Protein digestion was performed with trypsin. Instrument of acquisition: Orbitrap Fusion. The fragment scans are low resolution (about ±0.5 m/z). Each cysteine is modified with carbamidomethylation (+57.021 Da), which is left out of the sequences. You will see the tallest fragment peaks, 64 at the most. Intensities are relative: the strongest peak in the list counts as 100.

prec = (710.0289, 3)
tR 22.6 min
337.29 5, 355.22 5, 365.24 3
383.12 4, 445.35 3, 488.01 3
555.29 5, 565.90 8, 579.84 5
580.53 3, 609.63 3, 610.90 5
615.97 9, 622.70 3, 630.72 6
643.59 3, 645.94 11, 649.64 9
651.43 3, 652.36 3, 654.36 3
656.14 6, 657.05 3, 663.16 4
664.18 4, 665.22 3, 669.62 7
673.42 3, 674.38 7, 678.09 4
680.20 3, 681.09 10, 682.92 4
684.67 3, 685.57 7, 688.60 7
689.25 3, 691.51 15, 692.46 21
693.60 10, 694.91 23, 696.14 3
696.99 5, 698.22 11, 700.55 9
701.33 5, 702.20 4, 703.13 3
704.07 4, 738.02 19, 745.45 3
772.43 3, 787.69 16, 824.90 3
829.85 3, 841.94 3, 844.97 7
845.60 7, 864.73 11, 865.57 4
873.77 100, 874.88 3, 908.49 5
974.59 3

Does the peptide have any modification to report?
Yes, it has cyclisation to pyroglutamate on the N-terminus and oxidation on M14.

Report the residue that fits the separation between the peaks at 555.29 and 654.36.
Gap: 99.07 | Match: valine (V) | Residue mass: 99.07

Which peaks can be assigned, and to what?
445.35 -> y4, 673.42 -> y6 +LD, 974.59 -> y9 +PGM(+15.99), 681.09 -> y12++ +TER, 738.02 -> y13++ +N, 787.69 -> y14++ +V, 873.77 -> y16++ +GD, 615.97 -> y17+++ +V, 649.64 -> y18+++ +T, 383.12 -> b4, 555.29 -> b6 +GD, 654.36 -> b7 +V, 864.73 -> y16-H2O++, 645.94 -> b13-H2O++

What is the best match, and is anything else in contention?
(-17.03)-QATVGDVNTERPGM(+15.99)LDLKGK 98%

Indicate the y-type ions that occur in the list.
y4, y6, y9, y12, y13, y14, y16, y17 and y18.

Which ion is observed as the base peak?
You are looking at y16++ at m/z 873.77, which corresponds to the last 16 residues (GDVNTERPGMLDLKGK), charge 2+.